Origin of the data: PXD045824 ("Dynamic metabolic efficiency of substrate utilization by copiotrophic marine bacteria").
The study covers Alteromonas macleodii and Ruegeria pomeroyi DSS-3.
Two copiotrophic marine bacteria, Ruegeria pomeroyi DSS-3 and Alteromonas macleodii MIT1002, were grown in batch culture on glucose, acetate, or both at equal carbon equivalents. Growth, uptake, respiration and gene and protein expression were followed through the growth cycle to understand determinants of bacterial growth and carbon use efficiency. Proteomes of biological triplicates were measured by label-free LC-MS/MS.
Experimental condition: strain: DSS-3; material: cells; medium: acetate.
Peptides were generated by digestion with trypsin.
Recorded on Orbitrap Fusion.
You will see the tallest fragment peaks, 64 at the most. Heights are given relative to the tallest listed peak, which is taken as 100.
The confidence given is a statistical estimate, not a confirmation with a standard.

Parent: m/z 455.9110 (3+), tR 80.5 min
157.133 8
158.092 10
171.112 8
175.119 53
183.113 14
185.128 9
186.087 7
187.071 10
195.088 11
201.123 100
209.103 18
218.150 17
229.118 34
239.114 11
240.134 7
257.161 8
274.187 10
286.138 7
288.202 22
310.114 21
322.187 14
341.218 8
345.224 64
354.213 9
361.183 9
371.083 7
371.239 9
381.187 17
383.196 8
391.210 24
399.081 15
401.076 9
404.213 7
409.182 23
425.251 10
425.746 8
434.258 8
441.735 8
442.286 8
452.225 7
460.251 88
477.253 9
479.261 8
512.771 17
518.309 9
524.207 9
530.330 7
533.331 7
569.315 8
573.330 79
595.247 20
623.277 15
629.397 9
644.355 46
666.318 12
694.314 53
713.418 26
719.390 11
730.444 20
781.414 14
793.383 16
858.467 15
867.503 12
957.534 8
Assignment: VDGHVDAVLDAVR [0.90]
PTMs: none
Elemental formula: C58H96N18O20
Calculated mass: 1364.7048 Da
Error: +4.6 ppm
Intensity explained: 42%
Backbone bonds with an ion: 9 of 12
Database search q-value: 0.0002
Precursor neutral mass: 1364.711 Da
Order not shown by the fragments: V1-H4
Annotation:
460.251,y4
573.330,y5
345.224,y3
175.119,y1
694.314,b7
409.182,b4
310.114,int DGH
381.187,a4
793.383,b8
623.277,b6
858.467,y8
666.318,a7
158.092,y1-NH3
274.187,y2
257.161,y2-NH3
957.534,y9
286.138,int VDA